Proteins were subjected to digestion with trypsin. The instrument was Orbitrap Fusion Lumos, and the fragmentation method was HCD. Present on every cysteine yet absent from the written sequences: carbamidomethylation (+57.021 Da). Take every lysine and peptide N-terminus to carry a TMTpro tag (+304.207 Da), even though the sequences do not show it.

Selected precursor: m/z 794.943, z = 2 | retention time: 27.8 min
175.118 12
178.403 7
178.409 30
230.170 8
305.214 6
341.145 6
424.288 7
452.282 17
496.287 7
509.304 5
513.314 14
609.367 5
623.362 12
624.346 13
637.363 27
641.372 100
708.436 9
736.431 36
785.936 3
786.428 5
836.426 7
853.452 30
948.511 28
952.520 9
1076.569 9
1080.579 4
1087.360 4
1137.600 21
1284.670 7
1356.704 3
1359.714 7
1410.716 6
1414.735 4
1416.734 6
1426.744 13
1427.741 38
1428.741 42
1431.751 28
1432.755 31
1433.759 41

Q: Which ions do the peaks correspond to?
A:
175.118,y1
513.314,y5
641.372,y6
853.452,y8
952.520,y9
1080.579,y10
1137.600,y11
452.282,b1
509.304,b2
637.363,b3
736.431,b4
948.511,b6
1076.569,b7
496.287,y5-NH3
624.346,y6-NH3
836.426,y8-NH3
424.288,a1
609.367,a3
708.436,a4
785.936,prec-H2O²⁺
786.428,prec-NH3²⁺
341.145,int(PDQ)
305.214,whole tag

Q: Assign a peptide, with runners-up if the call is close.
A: FGQVPDQPAGLR (near certain)